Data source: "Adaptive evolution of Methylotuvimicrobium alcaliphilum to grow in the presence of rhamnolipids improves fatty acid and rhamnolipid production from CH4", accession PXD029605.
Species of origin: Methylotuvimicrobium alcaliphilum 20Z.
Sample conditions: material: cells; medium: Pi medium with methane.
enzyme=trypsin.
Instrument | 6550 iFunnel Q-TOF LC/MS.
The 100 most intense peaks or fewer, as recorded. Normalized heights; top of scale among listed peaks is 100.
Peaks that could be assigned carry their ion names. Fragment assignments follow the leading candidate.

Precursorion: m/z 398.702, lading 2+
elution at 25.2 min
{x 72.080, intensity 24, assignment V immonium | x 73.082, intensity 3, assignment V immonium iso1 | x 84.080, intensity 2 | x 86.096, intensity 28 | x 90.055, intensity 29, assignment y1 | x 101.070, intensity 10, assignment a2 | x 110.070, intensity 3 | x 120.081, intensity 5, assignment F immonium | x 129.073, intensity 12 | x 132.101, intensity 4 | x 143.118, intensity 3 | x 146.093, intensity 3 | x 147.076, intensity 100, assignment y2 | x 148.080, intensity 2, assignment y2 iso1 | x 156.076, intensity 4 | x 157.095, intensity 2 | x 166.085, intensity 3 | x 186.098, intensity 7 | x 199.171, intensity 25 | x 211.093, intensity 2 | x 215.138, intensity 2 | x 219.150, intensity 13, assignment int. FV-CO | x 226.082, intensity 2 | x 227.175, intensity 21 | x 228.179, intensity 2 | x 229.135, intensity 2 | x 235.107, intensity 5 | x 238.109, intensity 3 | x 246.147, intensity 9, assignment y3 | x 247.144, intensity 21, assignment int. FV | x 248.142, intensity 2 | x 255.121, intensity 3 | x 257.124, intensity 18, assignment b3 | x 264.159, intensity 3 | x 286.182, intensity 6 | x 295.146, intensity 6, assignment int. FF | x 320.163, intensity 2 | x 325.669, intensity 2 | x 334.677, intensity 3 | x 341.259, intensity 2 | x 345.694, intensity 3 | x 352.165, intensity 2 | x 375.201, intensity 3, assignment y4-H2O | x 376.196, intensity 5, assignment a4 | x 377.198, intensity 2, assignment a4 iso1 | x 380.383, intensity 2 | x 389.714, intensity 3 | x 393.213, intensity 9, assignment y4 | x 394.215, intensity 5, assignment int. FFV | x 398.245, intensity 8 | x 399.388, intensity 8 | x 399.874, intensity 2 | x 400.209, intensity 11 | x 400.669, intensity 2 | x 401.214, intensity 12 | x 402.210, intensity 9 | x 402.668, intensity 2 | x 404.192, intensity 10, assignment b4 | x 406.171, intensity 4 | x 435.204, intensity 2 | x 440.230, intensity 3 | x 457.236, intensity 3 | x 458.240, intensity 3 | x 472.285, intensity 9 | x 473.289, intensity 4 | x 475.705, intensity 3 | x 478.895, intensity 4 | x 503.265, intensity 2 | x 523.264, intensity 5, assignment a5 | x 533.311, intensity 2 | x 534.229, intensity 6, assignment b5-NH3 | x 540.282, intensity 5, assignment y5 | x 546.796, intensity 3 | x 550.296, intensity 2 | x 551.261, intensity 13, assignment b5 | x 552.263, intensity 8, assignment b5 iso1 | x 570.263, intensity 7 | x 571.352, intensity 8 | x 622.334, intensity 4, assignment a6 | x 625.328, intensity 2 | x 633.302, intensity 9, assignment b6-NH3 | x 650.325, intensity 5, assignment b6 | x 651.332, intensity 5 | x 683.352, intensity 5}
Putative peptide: AGQFFVGA - secure, 98%
Calculated monoisotopic mass: 795.3915 Da | Species: Methylotuvimicrobium alcaliphilum | Neutral mass: 795.389 Da